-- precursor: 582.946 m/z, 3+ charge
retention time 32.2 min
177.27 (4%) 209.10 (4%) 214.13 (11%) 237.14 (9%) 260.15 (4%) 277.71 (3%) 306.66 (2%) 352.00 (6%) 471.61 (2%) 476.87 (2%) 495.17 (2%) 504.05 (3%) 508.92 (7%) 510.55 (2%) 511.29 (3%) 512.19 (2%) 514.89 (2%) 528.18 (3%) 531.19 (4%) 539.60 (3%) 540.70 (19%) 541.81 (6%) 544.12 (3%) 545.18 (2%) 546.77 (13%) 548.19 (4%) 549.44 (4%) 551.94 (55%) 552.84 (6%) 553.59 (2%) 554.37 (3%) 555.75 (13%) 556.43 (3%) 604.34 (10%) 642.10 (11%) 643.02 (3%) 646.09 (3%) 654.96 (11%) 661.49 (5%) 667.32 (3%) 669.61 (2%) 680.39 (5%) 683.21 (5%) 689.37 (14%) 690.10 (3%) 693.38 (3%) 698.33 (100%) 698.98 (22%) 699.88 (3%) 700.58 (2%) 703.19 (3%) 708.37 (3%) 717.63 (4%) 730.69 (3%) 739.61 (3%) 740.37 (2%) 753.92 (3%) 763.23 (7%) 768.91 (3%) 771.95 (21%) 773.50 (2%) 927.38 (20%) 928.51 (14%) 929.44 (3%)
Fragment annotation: 693.38 -> y6, 511.29 -> y9^2, 604.34 -> y11^2, 654.96 -> y12^2, 698.33 -> y13^2, 771.95 -> y14^2, 352.00 -> b2, 551.94 -> y10-18^2, 689.37 -> y13-18^2
Rank 1: [Carbamidomethyl]-FM[Oxidation]STSVGDRVSVTC[Carbamidomethyl]K
Estimated confidence: 0.85
Other candidates: something unlisted (prob. 0.15)
Chemical formula: C71H119N21O26S2; Monoisotopic mass: 1745.8077 Da; Explained intensity: 44%; Backbone bonds with an ion: 6 of 14; Neutral mass: 1745.816 Da

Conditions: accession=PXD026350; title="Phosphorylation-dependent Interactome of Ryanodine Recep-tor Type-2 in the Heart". Sampled organism(s): Mus musculus. Conditions of this sample: material: heart ventricle lysate. The proteins were cleaved with trypsin. Instrument: LTQ Orbitrap Discovery (fragmentation by CID). Low-resolution MS/MS; allow 0.5 m/z on fragment masses.